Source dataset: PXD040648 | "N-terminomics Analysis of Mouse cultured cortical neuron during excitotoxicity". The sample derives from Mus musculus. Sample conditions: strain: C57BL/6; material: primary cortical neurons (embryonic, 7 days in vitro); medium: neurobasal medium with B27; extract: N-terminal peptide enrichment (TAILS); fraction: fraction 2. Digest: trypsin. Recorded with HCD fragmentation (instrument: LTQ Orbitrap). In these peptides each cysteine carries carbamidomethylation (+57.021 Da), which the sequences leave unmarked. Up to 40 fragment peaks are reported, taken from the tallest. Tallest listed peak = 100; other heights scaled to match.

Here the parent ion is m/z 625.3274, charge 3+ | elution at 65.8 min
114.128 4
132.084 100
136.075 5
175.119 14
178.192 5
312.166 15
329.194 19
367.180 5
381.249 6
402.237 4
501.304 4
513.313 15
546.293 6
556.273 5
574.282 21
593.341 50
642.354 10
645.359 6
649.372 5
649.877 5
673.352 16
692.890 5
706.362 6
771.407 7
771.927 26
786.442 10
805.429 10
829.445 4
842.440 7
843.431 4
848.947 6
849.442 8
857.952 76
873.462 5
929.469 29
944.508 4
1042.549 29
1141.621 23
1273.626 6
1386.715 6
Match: (me2)-MGDSASK(me2)VISAEEALPGR (probable, 90%)
Elemental formula: C79H136N22O28S; Theoretical neutral mass: 1872.9615 Da; Share of listed intensity explained: 70%; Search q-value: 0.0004; Source protein: Mitochondrial peptide methionine sulfoxide reductase (Msra, Q9D6Y7); Measured neutral mass: 1872.960 Da; Order taken from the database: S4-A5, A14-L15, P16-G17
Matched peaks: 175.119 (y1), 329.194 (y3), 513.313 (y5), 642.354 (y6), 771.407 (y7), 842.440 (y8), 929.469 (y9), 1042.549 (y10), 1141.621 (y11), 649.372 (y12^2), 692.890 (y13^2), 771.927 (y15^2), 829.445 (y16^2), 857.952 (y17^2), 367.180 (b7^2), 312.166 (y3-17), 848.947 (y17-18^2), 849.442 (y17-17^2), 132.084 (a1), 402.237 (int. SASK(me2)), 649.877 (y12^2+i)